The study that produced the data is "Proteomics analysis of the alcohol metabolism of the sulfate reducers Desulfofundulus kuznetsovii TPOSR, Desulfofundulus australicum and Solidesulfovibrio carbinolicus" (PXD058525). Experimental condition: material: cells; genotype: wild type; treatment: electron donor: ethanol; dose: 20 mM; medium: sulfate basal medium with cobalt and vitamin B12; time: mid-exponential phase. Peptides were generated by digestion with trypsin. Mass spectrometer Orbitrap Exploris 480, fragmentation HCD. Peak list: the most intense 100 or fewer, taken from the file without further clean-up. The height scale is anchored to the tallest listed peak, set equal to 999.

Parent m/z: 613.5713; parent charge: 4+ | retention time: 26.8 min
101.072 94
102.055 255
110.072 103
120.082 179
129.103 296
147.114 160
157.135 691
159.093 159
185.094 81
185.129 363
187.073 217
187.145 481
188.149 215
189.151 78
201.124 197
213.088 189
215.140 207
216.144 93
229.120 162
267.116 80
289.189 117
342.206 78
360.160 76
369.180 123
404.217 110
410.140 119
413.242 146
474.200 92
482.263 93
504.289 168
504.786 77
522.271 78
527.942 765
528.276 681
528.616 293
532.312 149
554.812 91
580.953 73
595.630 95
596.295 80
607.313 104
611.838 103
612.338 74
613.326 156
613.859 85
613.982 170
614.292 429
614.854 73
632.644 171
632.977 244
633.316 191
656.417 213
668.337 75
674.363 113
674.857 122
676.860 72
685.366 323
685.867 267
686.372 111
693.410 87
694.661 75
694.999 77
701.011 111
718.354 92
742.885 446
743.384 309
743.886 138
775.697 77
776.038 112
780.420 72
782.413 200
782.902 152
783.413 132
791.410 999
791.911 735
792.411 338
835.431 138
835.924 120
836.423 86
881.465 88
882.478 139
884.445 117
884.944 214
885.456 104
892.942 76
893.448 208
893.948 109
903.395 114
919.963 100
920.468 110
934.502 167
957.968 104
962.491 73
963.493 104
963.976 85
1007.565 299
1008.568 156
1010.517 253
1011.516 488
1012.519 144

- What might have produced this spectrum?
  AILDLSAGEPDFNTPQHIKDAAK - 0.99

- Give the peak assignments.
  101.072 -> immonium Q, 102.055 -> immonium E, 110.072 -> immonium H, 120.082 -> immonium F, 129.103 -> y1-H2O, 147.114 -> y1, 157.135 -> a2, 185.094 -> internal PD-CO, 185.129 -> b2, 187.073 -> internal GE, 201.124 -> y2-NH3, 213.088 -> internal PD, 229.120 -> internal LD, 289.189 -> y3, 342.206 -> internal ILD, 360.160 -> internal PDF, 404.217 -> y4, 413.242 -> b4, 474.200 -> internal PDFN, 504.289 -> y9++, 527.942 -> y14+++, 528.276 -> y14+++ isotope, 532.312 -> y5, 554.812 -> y10++, 611.838 -> y11++, 612.338 -> y11++ isotope, 676.860 -> y12-NH3++, 685.366 -> y12++, 685.867 -> y12++ isotope, 686.372 -> y12++ 2nd isotope, 742.885 -> y13++, 743.384 -> y13++ isotope, 743.886 -> y13++ 2nd isotope, 782.413 -> y14-H2O++, 782.902 -> y14-NH3++, 791.410 -> y14++, 791.911 -> y14++ isotope, 792.411 -> y14++ 2nd isotope, 884.445 -> y16++, 884.944 -> y16++ isotope, 919.963 -> y17++, 920.468 -> y17++ isotope, 1007.565 -> y9, 1008.568 -> y9 isotope, 1011.516 -> y19-NH3++

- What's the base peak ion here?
  The peak at m/z 791.410 is the ion y14++, which here means the last 14 residues (PDFNTPQHIKDAAK), charge 2+.

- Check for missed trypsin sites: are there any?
  No cut occurred after K19, so the count is 1.

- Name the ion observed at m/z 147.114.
  At m/z 147.114 the ion is y1, which denotes the last residue (K), charge 1+.

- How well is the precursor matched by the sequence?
  The expected m/z is 613.5683, making the error +4.9 ppm.